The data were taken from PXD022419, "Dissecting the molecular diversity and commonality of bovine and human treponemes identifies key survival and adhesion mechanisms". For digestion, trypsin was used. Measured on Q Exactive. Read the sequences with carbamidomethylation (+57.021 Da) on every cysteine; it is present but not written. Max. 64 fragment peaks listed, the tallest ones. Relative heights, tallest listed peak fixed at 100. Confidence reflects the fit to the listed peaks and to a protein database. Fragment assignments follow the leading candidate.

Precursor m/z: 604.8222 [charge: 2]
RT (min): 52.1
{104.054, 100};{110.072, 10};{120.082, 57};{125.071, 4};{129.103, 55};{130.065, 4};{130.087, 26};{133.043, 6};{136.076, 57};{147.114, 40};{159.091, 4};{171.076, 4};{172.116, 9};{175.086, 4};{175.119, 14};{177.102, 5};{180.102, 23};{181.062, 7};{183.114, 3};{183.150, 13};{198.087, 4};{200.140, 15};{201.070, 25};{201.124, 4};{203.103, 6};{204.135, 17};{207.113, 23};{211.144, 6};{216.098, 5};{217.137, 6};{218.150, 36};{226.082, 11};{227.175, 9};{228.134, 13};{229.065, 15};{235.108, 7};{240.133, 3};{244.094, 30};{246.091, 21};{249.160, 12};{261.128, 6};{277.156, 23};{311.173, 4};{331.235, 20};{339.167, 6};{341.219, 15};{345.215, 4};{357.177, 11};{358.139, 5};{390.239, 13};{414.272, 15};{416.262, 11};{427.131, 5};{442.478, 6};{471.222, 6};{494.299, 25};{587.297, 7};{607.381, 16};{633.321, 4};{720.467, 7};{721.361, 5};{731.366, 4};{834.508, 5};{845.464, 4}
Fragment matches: 147.114: y1; 218.150: y2; 331.235: y3; 494.299: y4; 607.381: y5; 720.467: y6; 834.508: y7; 246.091: b2; 129.103: y1-H2O; 130.087: y1-NH3; 200.140: y2-H2O; 201.124: y2-NH3; 229.065: b2-NH3; 339.167: internal-ENL-H2O; 341.219: internal-NLL; 357.177: internal-ENL; 358.139: internal-NEN; 390.239: internal-LLY; 471.222: internal-NENL; 104.054: M immonium; 136.076: Y immonium
Hits: {"MNENLLYLAK": "99%"}
Molecular formula: C54H89N13O16S; Measured neutral mass: 1207.630 Da; Order taken from the database: M1-N2